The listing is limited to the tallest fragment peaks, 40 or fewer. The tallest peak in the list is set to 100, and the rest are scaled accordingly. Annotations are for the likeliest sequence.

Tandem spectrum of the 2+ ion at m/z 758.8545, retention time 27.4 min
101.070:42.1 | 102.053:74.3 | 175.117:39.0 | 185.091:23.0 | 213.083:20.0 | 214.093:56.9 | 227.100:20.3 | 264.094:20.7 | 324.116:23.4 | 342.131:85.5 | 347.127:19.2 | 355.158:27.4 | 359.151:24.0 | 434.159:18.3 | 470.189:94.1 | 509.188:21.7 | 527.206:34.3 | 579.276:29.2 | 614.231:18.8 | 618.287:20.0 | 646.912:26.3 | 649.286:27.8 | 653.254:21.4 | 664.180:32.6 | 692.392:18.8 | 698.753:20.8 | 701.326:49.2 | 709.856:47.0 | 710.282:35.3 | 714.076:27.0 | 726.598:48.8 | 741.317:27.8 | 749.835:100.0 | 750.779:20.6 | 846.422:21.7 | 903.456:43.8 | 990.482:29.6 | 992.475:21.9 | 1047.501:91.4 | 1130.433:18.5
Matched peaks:
- Imm-Q, 101.07
- y1, 175.12
- a2, 185.09
- b2, 213.08
- internal PE, 227.10
- b3-H2O, 324.12
- b3, 342.13
- internal PEQ, 355.16
- b4, 470.19
- b5-H2O, 509.19
- b5, 527.21
- y11-H2O++, 579.28
- b6, 614.23
- b7-H2O, 653.25
- y13++, 701.33
- precursor-H2O++, 749.84
- y7, 846.42
- y8, 903.46
- y9, 990.48
- y10, 1047.50
- b11, 1130.43
Peptide matches:
  DPEQGSGSDEQLVR | 0.99
Chemical formula: C60H97N19O27
Error: +9.4 ppm
Organism: Haloferax mediterranei
Measured neutral mass: 1515.694 Da

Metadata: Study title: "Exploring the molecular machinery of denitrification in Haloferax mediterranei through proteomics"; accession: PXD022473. Taxon: Haloferax mediterranei ATCC 33500. Sample details: strain: R-4 (ATCC 33500); material: membrane fraction (detergent micelles); genotype: wild type; treatment: anaerobic with 50 mM nitrate (denitrifying); time: 6 days anaerobic incubation; medium: 20% salt water with 0.5% yeast extract; extract: Triton X-100 solubilised membrane proteins; method: reversed-phase peptide LC, positive ESI QTOF, Auto MS/MS. The protease here was trypsin. Dissociation method: CID.